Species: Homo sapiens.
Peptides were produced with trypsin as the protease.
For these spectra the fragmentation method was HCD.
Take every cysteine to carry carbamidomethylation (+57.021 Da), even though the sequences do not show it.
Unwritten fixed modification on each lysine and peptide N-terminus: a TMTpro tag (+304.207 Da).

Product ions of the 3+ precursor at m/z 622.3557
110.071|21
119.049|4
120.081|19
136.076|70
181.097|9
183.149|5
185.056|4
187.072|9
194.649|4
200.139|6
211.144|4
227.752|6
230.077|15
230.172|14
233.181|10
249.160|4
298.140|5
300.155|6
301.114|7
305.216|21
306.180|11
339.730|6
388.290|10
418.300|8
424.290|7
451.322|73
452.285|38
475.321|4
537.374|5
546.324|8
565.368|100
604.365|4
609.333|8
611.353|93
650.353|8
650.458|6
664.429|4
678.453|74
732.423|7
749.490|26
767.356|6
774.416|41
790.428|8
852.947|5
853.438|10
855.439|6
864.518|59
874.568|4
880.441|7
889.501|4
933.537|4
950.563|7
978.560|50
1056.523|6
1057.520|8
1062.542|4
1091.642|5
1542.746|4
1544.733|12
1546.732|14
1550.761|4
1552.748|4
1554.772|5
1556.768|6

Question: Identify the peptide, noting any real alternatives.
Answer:
* FLLADNLYCK (prob. 0.99)

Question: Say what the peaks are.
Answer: 565.37 (b2) | 611.35 (y2) | 678.45 (b3) | 451.32 (y1) | 136.08 (Y immonium) | 864.52 (b5) | 978.56 (b6) | 774.42 (y3) | 452.29 (b1) | 749.49 (b4) | 305.22 (tag ion) | 120.08 (F immonium) | 230.08 (DN internal) | 306.18 (y2++) | 187.07 (AD internal) | 424.29 (a1) | 301.11 (ADN internal) | 950.56 (a6) | 300.16 (LAD internal) | 650.46 (a3) | 1091.64 (b7) | 537.37 (a2)

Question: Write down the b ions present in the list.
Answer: b1, b2, b3, b4, b5, b6 and b7.

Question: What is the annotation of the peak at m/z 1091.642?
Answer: m/z 1091.642 is labelled b7, which refers to the first 7 residues (FLLADNL), charge 1+.

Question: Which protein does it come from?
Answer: Prefoldin subunit 3 (VBP1, P61758), residues 105 to 114.

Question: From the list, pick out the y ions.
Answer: y1, y2 and y3.